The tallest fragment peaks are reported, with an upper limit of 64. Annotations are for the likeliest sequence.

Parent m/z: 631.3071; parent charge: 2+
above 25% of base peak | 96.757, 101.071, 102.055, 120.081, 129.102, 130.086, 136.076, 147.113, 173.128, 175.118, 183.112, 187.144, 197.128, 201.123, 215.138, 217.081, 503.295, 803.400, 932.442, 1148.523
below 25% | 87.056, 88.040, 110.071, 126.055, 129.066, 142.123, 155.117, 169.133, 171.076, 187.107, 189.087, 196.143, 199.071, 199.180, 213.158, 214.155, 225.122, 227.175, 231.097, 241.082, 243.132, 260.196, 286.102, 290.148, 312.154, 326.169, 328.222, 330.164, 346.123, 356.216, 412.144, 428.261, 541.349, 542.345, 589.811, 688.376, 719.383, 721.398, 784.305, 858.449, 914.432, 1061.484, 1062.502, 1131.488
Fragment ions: 147.113 (y(1)) | 260.196 (y(2)) | 503.295 (y(4)) | 688.376 (y(6)) | 803.400 (y(7)) | 932.442 (y(8)) | 1061.484 (y(9)) | 1148.523 (y(10)) | 201.123 (b(2)) | 330.164 (b(3)) | 129.102 (y(1)-H2O) | 130.086 (y(1)-NH3) | 428.261 (y(3)-H2O) | 914.432 (y(8)-H2O) | 1131.488 (y(10)-NH3) | 183.112 (b(2)-H2O) | 312.154 (b(3)-H2O) | 173.128 (a(2)) | 189.087 (int SE-CO) | 199.071 (int SE-H2O) | 217.081 (int SE) | 346.123 (int SEE) | 88.040 (imm(D)) | 101.071 (imm(Q)) | 102.055 (imm(E))
Call: LSEEDGQGWIK - confident
PTMs: none; Elemental formula: C55H84N14O20; Theoretical neutral mass: 1260.5986 Da; Mass error: +0.8 ppm; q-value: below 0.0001; Protein match: SH3 domain-containing protein (TRIADDRAFT_50721, B3S5Q2); Location: 412-422; Order taken from the database: G6-Q7, G8-W9

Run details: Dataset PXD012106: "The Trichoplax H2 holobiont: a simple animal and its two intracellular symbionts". The sample derives from Trichoplax sp. H2. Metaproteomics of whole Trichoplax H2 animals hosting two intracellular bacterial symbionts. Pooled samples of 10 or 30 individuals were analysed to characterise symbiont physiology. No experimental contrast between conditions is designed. Recorded for this sample: material: whole animals. The protein sample was treated with trypsin for digestion. For these measurements the instrument was Q Exactive and fragmentation was done by HCD.